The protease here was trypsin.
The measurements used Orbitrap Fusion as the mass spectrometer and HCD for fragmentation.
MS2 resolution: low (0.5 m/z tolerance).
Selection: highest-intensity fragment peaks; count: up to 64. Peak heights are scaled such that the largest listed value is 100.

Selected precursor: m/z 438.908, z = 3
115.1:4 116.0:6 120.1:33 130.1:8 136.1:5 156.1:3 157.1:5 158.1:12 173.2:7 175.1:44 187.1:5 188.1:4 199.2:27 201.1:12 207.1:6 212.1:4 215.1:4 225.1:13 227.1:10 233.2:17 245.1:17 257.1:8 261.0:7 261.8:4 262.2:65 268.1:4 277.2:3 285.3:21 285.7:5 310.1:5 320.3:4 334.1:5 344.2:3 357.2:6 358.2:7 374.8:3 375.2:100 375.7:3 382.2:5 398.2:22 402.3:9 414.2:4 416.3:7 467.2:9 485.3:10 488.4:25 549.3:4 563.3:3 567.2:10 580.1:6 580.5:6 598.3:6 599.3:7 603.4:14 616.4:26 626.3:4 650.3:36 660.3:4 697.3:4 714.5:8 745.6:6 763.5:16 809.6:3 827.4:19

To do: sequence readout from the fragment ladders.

The precursor at m/z 438.908 with charge 3+ has a neutral mass of 1313.702 Da.

y series, reading in from the C-terminus, initial value water plus a proton (19.018):
y1 175.1: +156.1 = R
y2 262.2: +87.1 = S
y3 375.2: +113.0 = L/I
y4 488.4: +113.2 = L/I
y5 603.4: +115.0 = D
Last y -> MH+ (whole peptide): 711.3 = a stretch of undetermined residues

Starting from a proton (1.007), the b series reads from the N-terminus:
b ion 398.2: +397.2 = a stretch of undetermined residues
b ion 485.3: +87.1 = S
b ion 598.3: +113.0 = L/I
b ion 827.4: +229.1 = tentatively D + N, or K/Q + T, order unknown

Between the cleavages of b 598.3 and y 603.4, by the precursor mass: 114.0 = N

That gives <397.2>SLNDLLSR; these steps do not settle the rest. Mass does not tell L from I, so L stands for either.

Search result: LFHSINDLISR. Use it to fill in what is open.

- LFH: calculated 397.211, observed 397.2
Total: 1313.709 Da calculated, 1313.702 Da from the precursor.

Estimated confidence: secure
Assigned peaks: 175.1 y(1), 262.2 y(2), 375.2 y(3), 488.4 y(4), 603.4 y(5), 398.2 b(3), 485.3 b(4), 598.3 b(5), 827.4 b(7), 414.2 b(7)(2+), 157.1 y(1)-H2O, 158.1 y(1)-NH3, 358.2 y(3)-NH3, 467.2 b(4)-H2O, 233.2 a(2), 245.1 y(2)-NH3 or y(4)(2+), 120.1 immonium F